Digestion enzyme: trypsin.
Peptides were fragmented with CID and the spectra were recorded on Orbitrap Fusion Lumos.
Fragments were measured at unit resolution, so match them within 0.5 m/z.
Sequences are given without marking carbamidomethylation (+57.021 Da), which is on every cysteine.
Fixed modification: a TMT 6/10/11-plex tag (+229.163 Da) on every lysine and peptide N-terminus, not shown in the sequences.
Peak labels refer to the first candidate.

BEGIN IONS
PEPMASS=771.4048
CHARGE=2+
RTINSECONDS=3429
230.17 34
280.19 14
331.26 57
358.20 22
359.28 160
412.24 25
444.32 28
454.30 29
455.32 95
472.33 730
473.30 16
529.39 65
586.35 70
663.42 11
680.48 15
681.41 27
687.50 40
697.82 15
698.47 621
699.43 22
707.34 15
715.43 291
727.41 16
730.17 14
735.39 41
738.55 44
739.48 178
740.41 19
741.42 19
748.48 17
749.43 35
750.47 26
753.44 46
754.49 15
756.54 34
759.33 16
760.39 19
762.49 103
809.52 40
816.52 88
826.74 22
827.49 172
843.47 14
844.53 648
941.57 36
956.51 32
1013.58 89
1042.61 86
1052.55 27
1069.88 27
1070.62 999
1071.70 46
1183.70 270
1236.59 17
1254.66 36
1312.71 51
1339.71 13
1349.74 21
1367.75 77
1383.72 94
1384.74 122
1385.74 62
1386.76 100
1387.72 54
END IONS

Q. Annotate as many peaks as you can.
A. y6 at 698.47, y7 +E at 827.49, y8 +E at 956.51, y9 +G at 1013.58, y10 +G at 1070.62, y11 +L at 1183.70, b1 +E at 359.28, b3 +LG at 529.39, b4 +G at 586.35, b5 +E at 715.43, b6 +E at 844.53, b7 +P at 941.57, b10 +EPS at 1254.66, b11 +L at 1367.75, y3-NH3 at 358.20, y6-H2O at 680.48, y6-NH3 at 681.41, y7-H2O at 809.52, b11-H2O at 1349.74, a1 at 331.26, a2 at 444.32, a5 at 687.50, a6 at 816.52, a8 at 1042.61, y4-NH3 or b2-NH3 at 455.32, y4 or b2 at 472.33, prec-H2O 2+ at 762.49, y6 isotope at 699.43, y10 isotope at 1071.70

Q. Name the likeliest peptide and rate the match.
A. {"ELGGEEPEPSLR": 0.99}

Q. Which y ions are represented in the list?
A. y6, y7, y8, y9, y10 and y11.

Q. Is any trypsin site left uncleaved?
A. Count: 0.

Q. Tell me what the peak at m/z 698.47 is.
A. The annotation at m/z 698.47 is y6, which stands for the last 6 residues (PEPSLR), charge 1+.